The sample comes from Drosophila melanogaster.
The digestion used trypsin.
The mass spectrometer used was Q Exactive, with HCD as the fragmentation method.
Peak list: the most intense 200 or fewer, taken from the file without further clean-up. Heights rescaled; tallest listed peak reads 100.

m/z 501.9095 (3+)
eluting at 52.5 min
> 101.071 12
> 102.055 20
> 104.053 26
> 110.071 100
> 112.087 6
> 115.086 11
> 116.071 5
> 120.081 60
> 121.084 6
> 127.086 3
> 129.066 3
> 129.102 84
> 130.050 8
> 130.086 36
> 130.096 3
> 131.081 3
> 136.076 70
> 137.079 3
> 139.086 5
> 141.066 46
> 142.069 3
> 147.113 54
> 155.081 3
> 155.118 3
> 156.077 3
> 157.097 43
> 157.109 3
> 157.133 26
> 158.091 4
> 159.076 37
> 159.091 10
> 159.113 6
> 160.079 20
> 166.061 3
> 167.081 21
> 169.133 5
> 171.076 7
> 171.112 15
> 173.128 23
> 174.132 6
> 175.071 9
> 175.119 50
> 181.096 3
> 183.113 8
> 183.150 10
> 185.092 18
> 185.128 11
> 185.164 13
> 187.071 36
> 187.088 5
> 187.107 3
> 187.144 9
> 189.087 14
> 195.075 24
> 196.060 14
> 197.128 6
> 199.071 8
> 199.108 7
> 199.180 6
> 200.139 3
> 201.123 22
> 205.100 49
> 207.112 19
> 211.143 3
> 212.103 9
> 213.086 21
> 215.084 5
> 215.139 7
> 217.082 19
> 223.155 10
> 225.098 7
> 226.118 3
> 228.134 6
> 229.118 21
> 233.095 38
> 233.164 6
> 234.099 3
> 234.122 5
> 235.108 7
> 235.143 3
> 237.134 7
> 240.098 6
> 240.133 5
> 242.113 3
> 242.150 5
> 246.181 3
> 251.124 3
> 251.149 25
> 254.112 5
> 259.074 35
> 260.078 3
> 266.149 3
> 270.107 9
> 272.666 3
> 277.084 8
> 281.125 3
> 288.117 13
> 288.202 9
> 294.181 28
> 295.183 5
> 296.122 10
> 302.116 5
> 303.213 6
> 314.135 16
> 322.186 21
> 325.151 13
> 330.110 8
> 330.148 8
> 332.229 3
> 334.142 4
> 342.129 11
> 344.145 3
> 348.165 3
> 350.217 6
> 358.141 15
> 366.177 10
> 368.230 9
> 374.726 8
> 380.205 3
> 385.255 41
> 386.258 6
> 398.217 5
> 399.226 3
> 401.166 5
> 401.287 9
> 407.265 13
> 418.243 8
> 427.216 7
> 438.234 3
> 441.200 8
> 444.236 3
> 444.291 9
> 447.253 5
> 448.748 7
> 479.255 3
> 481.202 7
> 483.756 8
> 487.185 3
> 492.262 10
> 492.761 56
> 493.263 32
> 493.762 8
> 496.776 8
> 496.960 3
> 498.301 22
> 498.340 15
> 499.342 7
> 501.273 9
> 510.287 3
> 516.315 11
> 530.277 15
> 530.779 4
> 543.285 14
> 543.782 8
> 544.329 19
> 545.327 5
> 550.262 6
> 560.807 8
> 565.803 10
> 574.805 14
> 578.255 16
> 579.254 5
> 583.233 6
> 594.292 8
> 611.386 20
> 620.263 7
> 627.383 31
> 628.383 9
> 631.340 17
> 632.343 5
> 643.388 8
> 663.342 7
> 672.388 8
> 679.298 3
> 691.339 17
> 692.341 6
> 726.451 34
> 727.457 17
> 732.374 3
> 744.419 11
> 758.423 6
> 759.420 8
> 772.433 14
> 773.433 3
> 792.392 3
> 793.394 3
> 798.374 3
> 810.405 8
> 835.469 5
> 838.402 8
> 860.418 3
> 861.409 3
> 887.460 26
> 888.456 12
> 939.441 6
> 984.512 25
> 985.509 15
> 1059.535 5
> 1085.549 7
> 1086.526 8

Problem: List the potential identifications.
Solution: ADTMTPDEVHLFK, probability 0.99

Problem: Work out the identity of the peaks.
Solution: imm. H 110.07; y1-H2O 129.10; imm. F 120.08; y8^2 492.76; y1 147.11; a2 159.08; b2 187.07; y1-NH3 130.09; y8^2 13C 493.26; y2 294.18; y7 887.46; imm. M 104.05; y8 984.51; imm. E 102.06; y4 544.33; internal-PDEVHL 691.34; internal-PDEVH 578.26; internal-TPD 314.14; y8 13C 985.51; y6 772.43; y9^2 543.29; b3 288.12; y3 407.27; y7 13C 888.46; internal-PDE 342.13; internal-TPD-H2O 296.12; internal-EVH 366.18; b3-H2O 270.11; y9^2 13C 543.78; internal-MTP 330.15; y8-H2O^2 483.76; y8^2 13C2 493.76; y5 643.39; internal-PDEV 441.20; internal-DEVH 481.20; y9 1085.55; internal-PDEVHL 13C 692.34; internal-VHL 350.22; imm. F 13C 121.08; internal-HLF 398.22; internal-PDEVH 13C 579.25; y2 13C 295.18; internal-TMT 334.14; y7^2 444.24; internal-EVH-H2O 348.17; y4^2 272.67; internal-DEV 344.15; y6 13C 773.43

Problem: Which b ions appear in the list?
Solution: b2 and b3.

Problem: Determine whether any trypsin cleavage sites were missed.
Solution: No missed cleavages.

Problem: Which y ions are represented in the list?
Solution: y1, y2, y3, y4, y5, y6, y7, y8 and y9.